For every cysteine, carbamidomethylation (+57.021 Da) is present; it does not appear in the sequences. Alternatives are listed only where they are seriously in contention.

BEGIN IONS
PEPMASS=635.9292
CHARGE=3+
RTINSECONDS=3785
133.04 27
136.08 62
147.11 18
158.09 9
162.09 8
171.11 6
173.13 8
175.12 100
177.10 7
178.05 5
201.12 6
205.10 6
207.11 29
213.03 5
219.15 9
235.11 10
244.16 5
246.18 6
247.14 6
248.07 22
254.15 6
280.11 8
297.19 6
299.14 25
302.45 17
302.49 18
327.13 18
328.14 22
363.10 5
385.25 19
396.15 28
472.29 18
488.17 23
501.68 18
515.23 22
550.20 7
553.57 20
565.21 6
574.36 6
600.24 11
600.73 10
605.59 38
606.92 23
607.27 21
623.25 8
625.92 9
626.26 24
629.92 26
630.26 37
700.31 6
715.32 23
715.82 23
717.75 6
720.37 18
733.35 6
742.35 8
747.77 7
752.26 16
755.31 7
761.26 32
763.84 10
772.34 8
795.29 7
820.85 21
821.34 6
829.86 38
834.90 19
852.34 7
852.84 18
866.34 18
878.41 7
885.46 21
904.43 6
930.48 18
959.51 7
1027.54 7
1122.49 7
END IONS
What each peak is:
- immonium C(cam), 133.04
- immonium Y, 136.08
- y1-17, 158.09
- y1, 175.12
- b2, 248.07
- b3, 363.10
- y3, 385.25
- y4, 472.29
- y13^3, 515.23
- y14^3, 553.57
- y15^3, 606.92
- prec-18^3, 629.92
- prec-17^3, 630.26
- y12^2, 715.32
- y12^2 iso1, 715.82
- y13^2, 772.34
- y14-18^2, 820.85
- y14-17^2, 821.34
- y14^2, 829.86
Possible identities:
1. SCDNPYIPNGDYSPLR with a calcium ion in place of two protons (+37.947 Da) (unlocalised) - 0.40

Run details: Sample organism: Homo sapiens. Recorded for this sample: material: depleted plasma; time: baseline; treatment: none (pre-treatment); clinical group: axial spondyloarthritis, non-responder. Enzymatic digestion was performed using trypsin. Instrument: Q Exactive HF.